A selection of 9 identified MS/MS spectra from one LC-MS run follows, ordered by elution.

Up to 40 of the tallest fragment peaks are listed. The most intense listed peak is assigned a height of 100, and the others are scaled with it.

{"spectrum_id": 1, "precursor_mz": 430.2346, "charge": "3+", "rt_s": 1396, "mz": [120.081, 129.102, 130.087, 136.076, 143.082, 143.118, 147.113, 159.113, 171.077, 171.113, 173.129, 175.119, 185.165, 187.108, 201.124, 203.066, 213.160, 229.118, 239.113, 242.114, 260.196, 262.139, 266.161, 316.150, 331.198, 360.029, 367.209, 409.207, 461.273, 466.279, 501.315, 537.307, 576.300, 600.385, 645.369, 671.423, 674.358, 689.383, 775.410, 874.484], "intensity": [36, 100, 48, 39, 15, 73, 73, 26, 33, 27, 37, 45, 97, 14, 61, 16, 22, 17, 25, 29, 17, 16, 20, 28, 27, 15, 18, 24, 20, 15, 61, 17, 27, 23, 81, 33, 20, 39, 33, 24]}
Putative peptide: VSDIVTHKFDK
Probability: 99%
Formula: C58H93N15O18
Theoretical neutral mass: 1287.6823 Da
Share of listed intensity explained: 35%
Cleavages seen: 8 of 10
Matched peaks: {"y1": 147.113, "y2": 262.139, "y3": 409.207, "y4": 537.307, "y5": 674.358, "y6": 775.410, "y7": 874.484, "b2": 187.108, "y1-H2O": 129.102, "y1-NH3": 130.087, "a2": 159.113, "internal SDI": 316.150, "internal THK": 367.209, "internal VTHK": 466.279, "immonium F": 120.081}

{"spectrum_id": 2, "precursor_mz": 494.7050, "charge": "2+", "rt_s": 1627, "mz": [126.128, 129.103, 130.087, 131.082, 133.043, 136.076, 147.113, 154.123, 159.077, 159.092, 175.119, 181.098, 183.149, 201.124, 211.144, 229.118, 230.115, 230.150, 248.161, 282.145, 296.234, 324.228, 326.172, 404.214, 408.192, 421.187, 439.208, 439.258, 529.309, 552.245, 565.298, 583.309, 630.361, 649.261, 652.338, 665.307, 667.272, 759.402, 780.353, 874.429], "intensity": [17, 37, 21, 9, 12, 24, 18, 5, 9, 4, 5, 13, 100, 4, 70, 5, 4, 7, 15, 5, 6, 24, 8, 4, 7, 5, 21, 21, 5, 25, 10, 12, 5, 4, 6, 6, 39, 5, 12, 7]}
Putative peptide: YC(+57.02)PFC(+57.02)NK
Probability: 90%
Formula: C43H61N11O12S2
Theoretical neutral mass: 987.3943 Da
Share of listed intensity explained: 20%
Cleavages seen: 3 of 6
Matched peaks: {"y1": 147.113, "y3": 421.187, "y5": 665.307, "y1-H2O": 129.103, "y1-NH3": 130.087, "immonium C(cam)": 133.043, "immonium Y": 136.076}

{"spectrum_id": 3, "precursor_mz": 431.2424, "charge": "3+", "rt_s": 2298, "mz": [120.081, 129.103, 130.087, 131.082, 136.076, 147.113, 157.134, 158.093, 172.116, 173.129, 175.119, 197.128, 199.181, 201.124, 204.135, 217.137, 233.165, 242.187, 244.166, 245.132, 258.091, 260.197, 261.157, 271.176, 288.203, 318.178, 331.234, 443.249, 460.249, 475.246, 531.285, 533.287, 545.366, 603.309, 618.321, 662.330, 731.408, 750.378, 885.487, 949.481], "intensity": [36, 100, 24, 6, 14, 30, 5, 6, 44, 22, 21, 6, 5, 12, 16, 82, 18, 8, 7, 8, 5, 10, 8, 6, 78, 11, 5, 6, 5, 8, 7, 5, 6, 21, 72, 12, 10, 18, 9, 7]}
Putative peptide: IKTPC(+57.02)M(+15.99)LTAIK
Probability: 90%
Formula: C56H102N14O16S2
Theoretical neutral mass: 1290.7040 Da
Share of listed intensity explained: 27%
Cleavages seen: 6 of 10
Matched peaks: {"y1": 147.113, "y2": 260.197, "y3": 331.234, "y5": 545.366, "y8": 949.481, "y8++": 475.246, "b2": 242.187, "y1-H2O": 129.103, "y1-NH3": 130.087, "y8-CH4SO": 885.487, "y8-CH4SO++": 443.249}

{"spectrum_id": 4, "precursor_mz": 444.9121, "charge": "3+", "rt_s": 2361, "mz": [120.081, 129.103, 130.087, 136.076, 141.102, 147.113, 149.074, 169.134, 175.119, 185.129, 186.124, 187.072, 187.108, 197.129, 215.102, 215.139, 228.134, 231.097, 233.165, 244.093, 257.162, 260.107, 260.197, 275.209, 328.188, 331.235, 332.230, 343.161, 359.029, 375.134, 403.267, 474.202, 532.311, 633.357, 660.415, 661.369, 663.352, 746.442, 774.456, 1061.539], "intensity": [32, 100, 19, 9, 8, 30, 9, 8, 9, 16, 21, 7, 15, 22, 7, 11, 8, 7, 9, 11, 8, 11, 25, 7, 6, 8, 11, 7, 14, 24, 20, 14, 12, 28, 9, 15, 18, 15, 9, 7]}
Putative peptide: MQDVILTEAGKK
Probability: 99%
Formula: C57H101N15O19S
Theoretical neutral mass: 1331.7119 Da
Share of listed intensity explained: 50%
Cleavages seen: 10 of 11
Matched peaks: {"y1": 147.113, "y2": 275.209, "y3": 332.230, "y4": 403.267, "y5": 532.311, "y6": 633.357, "y7": 746.442, "b2": 260.107, "b3": 375.134, "b4": 474.202, "y1-H2O": 129.103, "y1-NH3": 130.087, "internal AGK": 257.162, "internal DVI": 328.188, "internal QDV": 343.161}

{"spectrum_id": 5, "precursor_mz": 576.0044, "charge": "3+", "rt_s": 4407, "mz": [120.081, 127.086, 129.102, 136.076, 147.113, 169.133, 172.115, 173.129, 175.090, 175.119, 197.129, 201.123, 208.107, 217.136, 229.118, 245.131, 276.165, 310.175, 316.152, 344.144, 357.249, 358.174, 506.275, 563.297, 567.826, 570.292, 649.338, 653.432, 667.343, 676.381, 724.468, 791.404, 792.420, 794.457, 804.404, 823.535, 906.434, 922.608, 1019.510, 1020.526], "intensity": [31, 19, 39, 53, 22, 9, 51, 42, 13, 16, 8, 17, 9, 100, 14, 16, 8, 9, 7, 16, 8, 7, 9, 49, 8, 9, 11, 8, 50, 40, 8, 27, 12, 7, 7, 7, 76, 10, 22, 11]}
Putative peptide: KGLIQIAVVHPPYYK
Probability: 99%
Formula: C84H132N20O19
Theoretical neutral mass: 1724.9978 Da
Share of listed intensity explained: 26%
Cleavages seen: 8 of 14
Matched peaks: {"y1": 147.113, "y2": 310.175, "y4": 570.292, "y5": 667.343, "y6": 804.404, "b6": 653.432, "b7": 724.468, "b8": 823.535, "b9": 922.608, "y1-H2O": 129.102, "internal PPY": 358.174, "immonium Y": 136.076}

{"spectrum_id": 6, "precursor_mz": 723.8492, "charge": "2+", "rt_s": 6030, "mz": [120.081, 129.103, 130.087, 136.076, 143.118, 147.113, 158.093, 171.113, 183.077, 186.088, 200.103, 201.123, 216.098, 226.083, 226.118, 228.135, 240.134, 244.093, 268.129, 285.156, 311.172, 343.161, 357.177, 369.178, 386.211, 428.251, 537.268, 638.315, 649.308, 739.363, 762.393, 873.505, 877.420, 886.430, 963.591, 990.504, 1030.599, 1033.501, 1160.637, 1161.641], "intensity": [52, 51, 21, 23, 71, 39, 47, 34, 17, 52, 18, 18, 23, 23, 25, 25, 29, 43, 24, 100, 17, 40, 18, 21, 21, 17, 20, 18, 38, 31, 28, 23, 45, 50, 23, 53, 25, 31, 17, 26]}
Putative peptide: GLNEFFTTNFEK
Probability: 99%
Formula: C67H95N15O21
Theoretical neutral mass: 1445.6827 Da
Share of listed intensity explained: 43%
Cleavages seen: 8 of 11
Matched peaks: {"y1": 147.113, "y4": 537.268, "y5": 638.315, "y6": 739.363, "y7": 886.430, "y8": 1033.501, "b2": 171.113, "b3": 285.156, "y1-H2O": 129.103, "y1-NH3": 130.087, "b3-NH3": 268.129, "a2": 143.118, "internal LNE": 357.177, "immonium F": 120.081}

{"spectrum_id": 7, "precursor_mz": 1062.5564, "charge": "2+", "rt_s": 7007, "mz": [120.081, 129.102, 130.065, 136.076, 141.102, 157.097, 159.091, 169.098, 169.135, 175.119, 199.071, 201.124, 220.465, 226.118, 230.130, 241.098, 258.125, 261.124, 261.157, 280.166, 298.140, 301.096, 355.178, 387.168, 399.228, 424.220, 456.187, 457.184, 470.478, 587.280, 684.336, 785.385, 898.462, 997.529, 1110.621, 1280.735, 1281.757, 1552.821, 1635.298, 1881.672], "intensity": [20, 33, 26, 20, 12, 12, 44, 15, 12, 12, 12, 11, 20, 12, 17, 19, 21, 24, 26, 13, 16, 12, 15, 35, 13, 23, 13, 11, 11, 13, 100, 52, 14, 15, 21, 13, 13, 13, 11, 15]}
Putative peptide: WAESVGVDGLLVITPYYNK
Probability: 99%
Formula: C100H150N22O29
Theoretical neutral mass: 2123.0939 Da
Share of listed intensity explained: 61%
Cleavages seen: 11 of 18
Matched peaks: {"y2": 261.157, "y3": 424.220, "y4": 587.280, "y5": 684.336, "y6": 785.385, "y7": 898.462, "y8": 997.529, "y9": 1110.621, "y11": 1280.735, "b2": 258.125, "b3": 387.168, "y1-H2O": 129.102, "b4-H2O": 456.187, "a2": 230.130, "internal VG": 157.097, "internal PY": 261.124, "immonium Y": 136.076, "immonium W": 159.091}

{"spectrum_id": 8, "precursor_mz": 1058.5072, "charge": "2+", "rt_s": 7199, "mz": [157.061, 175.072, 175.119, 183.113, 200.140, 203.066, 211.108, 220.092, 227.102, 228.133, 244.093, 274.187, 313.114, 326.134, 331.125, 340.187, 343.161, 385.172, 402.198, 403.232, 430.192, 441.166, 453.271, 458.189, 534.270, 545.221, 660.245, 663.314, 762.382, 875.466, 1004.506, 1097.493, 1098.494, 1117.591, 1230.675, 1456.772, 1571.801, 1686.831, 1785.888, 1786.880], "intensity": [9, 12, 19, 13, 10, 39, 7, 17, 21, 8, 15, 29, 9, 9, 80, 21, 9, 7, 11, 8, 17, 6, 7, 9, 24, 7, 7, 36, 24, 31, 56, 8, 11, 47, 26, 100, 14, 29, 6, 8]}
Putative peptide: SDQVDDPELIELVEMEVR
Probability: 99%
Formula: C89H146N22O35S
Theoretical neutral mass: 2115.0042 Da
Share of listed intensity explained: 89%
Cleavages seen: 15 of 17
Matched peaks: {"y1": 175.119, "y2": 274.187, "y3": 403.232, "y4": 534.270, "y5": 663.314, "y6": 762.382, "y7": 875.466, "y8": 1004.506, "y9": 1117.591, "y10": 1230.675, "y12": 1456.772, "y13": 1571.801, "y14": 1686.831, "y15": 1785.888, "b2": 203.066, "b3": 331.125, "b4": 430.192, "b5": 545.221, "b6": 660.245, "b3-H2O": 313.114, "a2": 175.072, "a4": 402.198, "internal QV-CO": 200.140, "internal PE": 227.102, "internal QV": 228.133, "internal DQ": 244.093, "internal PEL": 340.187, "internal DQV": 343.161, "internal PELI": 453.271, "internal DQVD": 458.189, "y15 isotope": 1786.880}

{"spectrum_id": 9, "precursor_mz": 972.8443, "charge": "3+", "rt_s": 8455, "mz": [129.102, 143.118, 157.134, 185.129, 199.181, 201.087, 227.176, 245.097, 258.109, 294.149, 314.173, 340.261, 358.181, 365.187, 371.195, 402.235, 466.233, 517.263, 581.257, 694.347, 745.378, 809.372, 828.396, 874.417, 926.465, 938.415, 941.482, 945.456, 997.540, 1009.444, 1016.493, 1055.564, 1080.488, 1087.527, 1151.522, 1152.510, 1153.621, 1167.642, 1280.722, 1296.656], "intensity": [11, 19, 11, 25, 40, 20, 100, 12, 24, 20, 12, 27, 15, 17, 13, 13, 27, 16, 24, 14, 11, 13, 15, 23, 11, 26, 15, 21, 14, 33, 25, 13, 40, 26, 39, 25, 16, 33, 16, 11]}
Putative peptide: ILVPM(+15.99)INEAVGILAEGIASAEDIDTAM(+15.99)K
Probability: 90%
Formula: C126H214N30O44S2
Theoretical neutral mass: 2915.4872 Da
Share of listed intensity explained: 57%
Cleavages seen: 11 of 27
Matched peaks: {"y2": 294.149, "y3": 365.187, "y4": 466.233, "y5": 581.257, "y6": 694.347, "y7": 809.372, "y8": 938.415, "y9": 1009.444, "b2": 227.176, "b9": 997.540, "b11": 1153.621, "y1-H2O": 129.102, "y4-CH4SO": 402.235, "y5-CH4SO": 517.263, "y7-CH4SO": 745.378, "y8-CH4SO": 874.417, "y9-CH4SO": 945.456, "a2": 199.181, "internal AEG": 258.109, "internal LAE": 314.173, "internal PM(+15.99)I": 358.181, "internal LAEG": 371.195}

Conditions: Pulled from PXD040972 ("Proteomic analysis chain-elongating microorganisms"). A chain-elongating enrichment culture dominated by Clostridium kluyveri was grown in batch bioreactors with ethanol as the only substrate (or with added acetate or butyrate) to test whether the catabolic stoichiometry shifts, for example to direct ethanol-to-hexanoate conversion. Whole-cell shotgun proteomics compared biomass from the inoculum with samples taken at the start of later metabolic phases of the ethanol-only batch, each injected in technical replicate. The sample: organism: Clostridium kluyveri-dominated enrichment culture; material: cell pellet; medium: mineral medium. The digestion used trypsin. For these measurements the instrument was Q Exactive and fragmentation was done by HCD.